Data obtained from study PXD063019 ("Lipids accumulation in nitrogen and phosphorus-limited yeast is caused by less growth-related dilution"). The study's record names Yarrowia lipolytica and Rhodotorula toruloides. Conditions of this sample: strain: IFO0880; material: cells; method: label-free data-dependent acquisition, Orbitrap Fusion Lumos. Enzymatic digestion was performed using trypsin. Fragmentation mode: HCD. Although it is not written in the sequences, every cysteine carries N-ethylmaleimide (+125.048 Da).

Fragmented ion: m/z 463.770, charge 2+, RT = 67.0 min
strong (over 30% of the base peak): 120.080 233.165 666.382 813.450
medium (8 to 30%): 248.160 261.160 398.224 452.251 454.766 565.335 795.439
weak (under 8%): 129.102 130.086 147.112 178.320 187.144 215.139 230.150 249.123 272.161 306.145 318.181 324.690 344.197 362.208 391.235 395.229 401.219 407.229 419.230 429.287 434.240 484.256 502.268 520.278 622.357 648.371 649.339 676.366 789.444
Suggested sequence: LFTIGFTK
Estimated probability: 99%
PTMs: none | Calculated monoisotopic mass: 925.5273 Da | Share of listed intensity explained: 95% | Backbone bonds with an ion: 7 of 7 | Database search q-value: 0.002 | Taxon: Rhodotorula toruloides | Observed mass: 925.525 Da | Stretches of unproven order: none
Fragment matches: y1 (147.11); y2 (248.16); y3 (395.23); y4 (452.25); y5 (565.34); y6 (666.38); y7 (813.45); y7²⁺ (407.23); b2 (261.16); b3 (362.21); y1-H2O (129.10); y1-NH3 (130.09); y2-H2O (230.15); y4-H2O (434.24); y6-H2O (648.37); y6-H2O²⁺ (324.69); y7-H2O (795.44); y7-H2O²⁺ (398.22); b3-H2O (344.20); a2 (233.17); parent-H2O²⁺ (454.77); int. TI-CO (187.14); int. TI (215.14); int. FT (249.12); int. TIG (272.16); int. GFT (306.15); int. IGF (318.18); int. FTIG (419.23); imm(F) (120.08)